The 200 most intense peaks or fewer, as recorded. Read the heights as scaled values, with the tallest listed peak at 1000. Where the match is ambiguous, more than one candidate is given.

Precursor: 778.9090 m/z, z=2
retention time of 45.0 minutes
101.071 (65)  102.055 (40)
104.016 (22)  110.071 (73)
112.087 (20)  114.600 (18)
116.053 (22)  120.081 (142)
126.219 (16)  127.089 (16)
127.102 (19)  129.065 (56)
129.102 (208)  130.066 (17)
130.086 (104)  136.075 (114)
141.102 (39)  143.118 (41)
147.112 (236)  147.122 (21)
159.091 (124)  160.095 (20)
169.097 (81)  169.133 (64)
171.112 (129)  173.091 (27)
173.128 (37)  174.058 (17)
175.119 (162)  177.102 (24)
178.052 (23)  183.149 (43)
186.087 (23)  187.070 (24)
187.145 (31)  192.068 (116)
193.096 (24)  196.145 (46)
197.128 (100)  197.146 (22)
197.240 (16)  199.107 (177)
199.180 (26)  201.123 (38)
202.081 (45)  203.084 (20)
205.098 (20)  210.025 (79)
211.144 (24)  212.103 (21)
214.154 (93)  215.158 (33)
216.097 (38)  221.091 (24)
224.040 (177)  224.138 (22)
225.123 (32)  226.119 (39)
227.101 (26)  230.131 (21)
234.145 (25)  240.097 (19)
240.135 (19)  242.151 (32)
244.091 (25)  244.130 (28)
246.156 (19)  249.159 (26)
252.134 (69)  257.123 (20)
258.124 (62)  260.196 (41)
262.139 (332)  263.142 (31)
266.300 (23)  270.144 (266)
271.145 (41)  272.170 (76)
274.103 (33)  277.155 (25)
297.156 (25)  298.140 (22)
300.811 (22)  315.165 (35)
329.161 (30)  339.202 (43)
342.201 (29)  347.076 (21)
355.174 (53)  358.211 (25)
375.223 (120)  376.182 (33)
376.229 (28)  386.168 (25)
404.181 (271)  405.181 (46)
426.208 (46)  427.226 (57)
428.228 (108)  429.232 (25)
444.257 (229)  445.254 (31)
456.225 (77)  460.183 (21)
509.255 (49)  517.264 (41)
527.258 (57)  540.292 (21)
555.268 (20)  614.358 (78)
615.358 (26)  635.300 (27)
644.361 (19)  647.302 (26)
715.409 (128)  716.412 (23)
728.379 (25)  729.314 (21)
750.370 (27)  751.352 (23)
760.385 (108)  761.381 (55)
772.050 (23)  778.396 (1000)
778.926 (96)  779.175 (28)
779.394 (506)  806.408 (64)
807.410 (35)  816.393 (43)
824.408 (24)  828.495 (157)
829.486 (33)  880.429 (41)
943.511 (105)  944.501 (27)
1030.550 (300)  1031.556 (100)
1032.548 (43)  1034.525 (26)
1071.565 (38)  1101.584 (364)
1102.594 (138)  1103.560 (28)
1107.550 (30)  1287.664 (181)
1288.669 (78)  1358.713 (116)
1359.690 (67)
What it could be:
1. TPAWASDITGIPTAR (0.99)
Mods: none; Elemental formula: C69H109N19O22; Theoretical neutral mass: 1555.7995 Da; Explained intensity: 35%; Bond coverage: 12 of 14; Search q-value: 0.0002; Neutral mass: 1555.803 Da
What each peak is: 1101.584 -> y11+, 1030.550 -> y10+, 270.144 -> b3+, 444.257 -> y4+, 1287.664 -> y12+, 199.107 -> b2+, 175.119 -> y1+, 828.495 -> y8+, 1102.594 -> y11+ M+1, 171.112 -> a2+, 715.409 -> y7+, 159.091 -> imm W, 1358.713 -> y13+, 428.228 -> a4+, 943.511 -> y9+, 1031.556 -> y10+ M+1, 614.358 -> y6+, 1288.669 -> y12+ M+1, 456.225 -> b4+, 252.134 -> b3-H2O+, 527.258 -> b5+, 427.226 -> y4-NH3+, 355.174 -> internal PAW, 509.255 -> b5-H2O+, 271.145 -> b3+ M+1, 274.103 -> internal ASD, 242.151 -> a3+, 329.161 -> internal AWA, 615.358 -> y6+ M+1, 728.379 -> y14++, 358.211 -> y7++, 429.232 -> a4+ M+1, 824.408 -> b8-H2O+, 716.412 -> y7+ M+1, 729.314 -> b7+, 460.183 -> internal WASD, 112.087 -> imm R-NH3, 160.095 -> imm W M+1, 246.156 -> y2+

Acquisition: Protease: trypsin. MS/MS acquired on Q Exactive HF.